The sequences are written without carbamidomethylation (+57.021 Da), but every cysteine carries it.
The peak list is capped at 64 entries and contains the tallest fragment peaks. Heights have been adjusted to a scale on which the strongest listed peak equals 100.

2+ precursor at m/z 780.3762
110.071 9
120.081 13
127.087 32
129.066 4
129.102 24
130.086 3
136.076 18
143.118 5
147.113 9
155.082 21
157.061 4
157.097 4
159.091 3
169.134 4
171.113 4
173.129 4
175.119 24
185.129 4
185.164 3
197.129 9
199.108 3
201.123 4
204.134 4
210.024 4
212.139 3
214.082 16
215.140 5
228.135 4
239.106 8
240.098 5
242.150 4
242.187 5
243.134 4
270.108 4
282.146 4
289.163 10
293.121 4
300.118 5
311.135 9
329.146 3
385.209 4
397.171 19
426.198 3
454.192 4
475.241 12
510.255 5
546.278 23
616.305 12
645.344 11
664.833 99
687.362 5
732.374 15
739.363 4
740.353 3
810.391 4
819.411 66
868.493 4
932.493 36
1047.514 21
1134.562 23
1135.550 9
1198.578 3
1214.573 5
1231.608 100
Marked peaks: 175.119 y1; 289.163 y2; 475.241 y3; 546.278 y4; 645.344 y5; 732.374 y6; 819.411 y7; 932.493 y8; 1047.514 y9; 1134.562 y10; 1231.608 y11; 616.305 y11 2+; 664.833 y12 2+; 329.146 b4; 426.198 b5; 1214.573 y11-NH3; 157.061 b2-H2O; 214.082 b3-H2O; 311.135 b4-H2O; 127.087 int GP-CO; 143.118 int VA-CO; 155.082 int GP; 171.113 int VA; 173.129 int IS-CO; 201.123 int IS; 282.146 int PPS; 300.118 int PSD; 397.171 int PPSD; 510.255 int PPSDI; 159.091 W immonium
Candidate sequences:
* SSGPPSDISSVAWNR (0.99)
Modified residues: none
Theoretical neutral mass: 1558.7376 Da
Precursor error: +0.2 ppm
Matched intensity: 75%
Bonds covered: 12 of 14
Neutral mass: 1558.738 Da
Residues the ladder does not order: S1-G3

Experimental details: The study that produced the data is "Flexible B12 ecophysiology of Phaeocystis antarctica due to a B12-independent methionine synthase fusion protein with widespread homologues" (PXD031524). The specimen is from Phaeocystis antarctica. Proteins were cut into peptides with trypsin. Measured on Q Exactive.